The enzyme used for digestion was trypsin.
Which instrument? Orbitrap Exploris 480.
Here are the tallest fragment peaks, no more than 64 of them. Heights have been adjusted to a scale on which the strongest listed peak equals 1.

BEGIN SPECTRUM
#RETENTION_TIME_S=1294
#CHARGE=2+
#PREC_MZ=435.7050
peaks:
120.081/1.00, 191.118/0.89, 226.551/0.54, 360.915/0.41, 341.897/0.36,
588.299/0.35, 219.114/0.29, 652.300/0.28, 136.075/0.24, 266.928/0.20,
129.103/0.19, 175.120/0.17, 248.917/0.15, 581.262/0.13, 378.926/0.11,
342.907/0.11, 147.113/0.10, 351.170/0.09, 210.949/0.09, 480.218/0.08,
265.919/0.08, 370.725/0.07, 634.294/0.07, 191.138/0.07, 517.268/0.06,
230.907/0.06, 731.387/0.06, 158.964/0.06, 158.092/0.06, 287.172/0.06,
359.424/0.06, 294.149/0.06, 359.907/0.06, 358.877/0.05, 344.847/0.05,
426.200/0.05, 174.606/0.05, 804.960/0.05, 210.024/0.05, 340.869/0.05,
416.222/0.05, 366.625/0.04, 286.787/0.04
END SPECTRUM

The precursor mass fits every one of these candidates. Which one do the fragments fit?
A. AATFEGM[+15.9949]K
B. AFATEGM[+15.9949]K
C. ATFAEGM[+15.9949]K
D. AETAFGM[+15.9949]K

B.

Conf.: 0.99
Fragment matches:
120.08  F immonium
191.12  a2
588.30  y6-CH4SO
219.11  b2
652.30  y6
129.10  y1-H2O
581.26  y5
147.11  y1
351.17  y3
480.22  y4
634.29  y6-H2O
287.17  y3-CH4SO
294.15  y2